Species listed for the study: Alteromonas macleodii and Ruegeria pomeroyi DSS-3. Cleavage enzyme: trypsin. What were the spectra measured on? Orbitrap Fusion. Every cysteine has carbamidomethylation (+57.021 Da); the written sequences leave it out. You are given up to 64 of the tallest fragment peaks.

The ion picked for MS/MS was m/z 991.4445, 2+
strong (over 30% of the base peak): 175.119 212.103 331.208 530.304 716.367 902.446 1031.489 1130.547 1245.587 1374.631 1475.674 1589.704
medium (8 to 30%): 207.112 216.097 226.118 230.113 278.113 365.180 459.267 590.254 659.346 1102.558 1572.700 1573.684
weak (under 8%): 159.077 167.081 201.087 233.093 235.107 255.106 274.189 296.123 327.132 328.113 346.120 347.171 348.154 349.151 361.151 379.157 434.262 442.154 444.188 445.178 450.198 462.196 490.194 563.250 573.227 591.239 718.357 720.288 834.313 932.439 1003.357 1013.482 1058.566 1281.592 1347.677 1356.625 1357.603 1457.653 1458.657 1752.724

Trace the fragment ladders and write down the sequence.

Precursor m/z = 991.4445, charge = 2+, neutral mass = 1980.874 Da.

Starting from water plus a proton (19.018), the y series reads from the C-terminus:
y1 175.119: +156.101 = R
y2 274.189: +99.070 = V
y3 331.208: +57.019 = G
y4 459.267: +128.059 = Q
y5 530.304: +71.037 = A
y6 659.346: +129.042 = E
y7 716.367: +57.021 = G
y8 902.446: +186.079 = W
y9 1031.489: +129.043 = E
y10 1130.547: +99.058 = V
y11 1245.587: +115.040 = D
y12 1374.631: +129.044 = E
y13 1475.674: +101.043 = T
y14 1589.704: +114.030 = N
The gap from the last y ion to the whole peptide (MH+) is 392.18, which corresponds to an unresolved gap

b ions: N-terminus first, starting mass one proton (1.007):
b2 159.077: +158.070 = a mass that would fit A + S, or G + T
b3 230.113: +71.036 = A

The complement of y 1589.704 lies 163.07 from b 230.113: Y

Reading, N- to C-terminus: [158.070]AYNTEDVEWGEAQGVR (unresolved stretches are given as masses).

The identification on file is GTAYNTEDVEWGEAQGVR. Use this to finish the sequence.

158.070 Da is GT, whose residues add up to 158.069.
The peptide's calculated mass is 1980.881 Da.

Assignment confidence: 99%
Matched peaks: y8 (902.446), y7 (716.367), y9 (1031.489), b3-H2O (212.103), y11 (1245.587), y13 (1475.674), y12 (1374.631), y14 (1589.704), y5 (530.304), y10 (1130.547), y1 (175.119), y3 (331.208), b3 (230.113), y14-NH3 (1572.700), y4 (459.267), YN internal (278.113), NT internal (216.097), AY-CO internal (207.112), y6 (659.346), b6-H2O (590.254), b6-NH3 (591.239), b5-NH3 (490.194), AYN internal (349.151), y9-H2O (1013.482), y12-NH3 (1357.603), y13-NH3 (1458.657), y13-H2O (1457.653), b7-NH3 (720.288), AY internal (235.107), y12-H2O (1356.625), WGEA internal (444.188), EA internal (201.087), TAYN internal (450.198), y2 (274.189), b2 (159.077)